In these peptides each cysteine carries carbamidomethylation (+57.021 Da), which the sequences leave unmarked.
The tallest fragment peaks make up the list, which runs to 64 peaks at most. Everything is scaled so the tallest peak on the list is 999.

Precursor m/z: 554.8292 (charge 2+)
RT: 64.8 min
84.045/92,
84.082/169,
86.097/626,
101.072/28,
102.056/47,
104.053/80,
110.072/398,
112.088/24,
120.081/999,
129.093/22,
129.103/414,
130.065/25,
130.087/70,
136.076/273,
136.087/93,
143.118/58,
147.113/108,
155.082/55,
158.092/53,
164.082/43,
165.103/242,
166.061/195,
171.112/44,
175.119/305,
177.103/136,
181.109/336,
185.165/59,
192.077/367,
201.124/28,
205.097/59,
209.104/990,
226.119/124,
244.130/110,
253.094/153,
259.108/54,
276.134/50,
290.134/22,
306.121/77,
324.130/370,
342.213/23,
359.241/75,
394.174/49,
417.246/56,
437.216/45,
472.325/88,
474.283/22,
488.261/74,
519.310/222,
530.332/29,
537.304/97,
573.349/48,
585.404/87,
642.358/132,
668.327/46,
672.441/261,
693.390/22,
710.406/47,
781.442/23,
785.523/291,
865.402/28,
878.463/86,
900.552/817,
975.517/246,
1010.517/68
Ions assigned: 86.097 imm L/I, 110.072 imm H, 112.088 imm R-NH3, 158.092 y1-NH3, 175.119 y1, 181.109 a2, 201.124 int. LS, 209.104 b2, 253.094 int. HD, 306.121 b3-H2O, 324.130 b3, 342.213 y3-NH3, 359.241 y3, 437.216 b4, 472.325 y4, 519.310 y9++, 585.404 y5, 672.441 y6, 785.523 y7, 900.552 y8
Sequence: AHDLSILALR
ID confidence: near certain
PTMs: none; Formula: C49H85N15O14; Theoretical neutral mass: 1107.6400 Da; Precursor error: +3.4 ppm; Backbone bonds with an ion: 8 of 9; Protein match: Dihydroorotate dehydrogenase (quinone) (Pden_2884, A1B624); Location: 20-29; Residues the ladder does not order: A8-L9

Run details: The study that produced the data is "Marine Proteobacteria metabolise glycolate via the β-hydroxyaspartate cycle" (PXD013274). Derived from Paracoccus denitrificans PD1222. Sample details: strain: PD1222; material: cells; time: mid-exponential phase; extract: SDS lysate, tryptic peptides (SP3). The proteins were cleaved with trypsin. Instrument of acquisition: Q Exactive.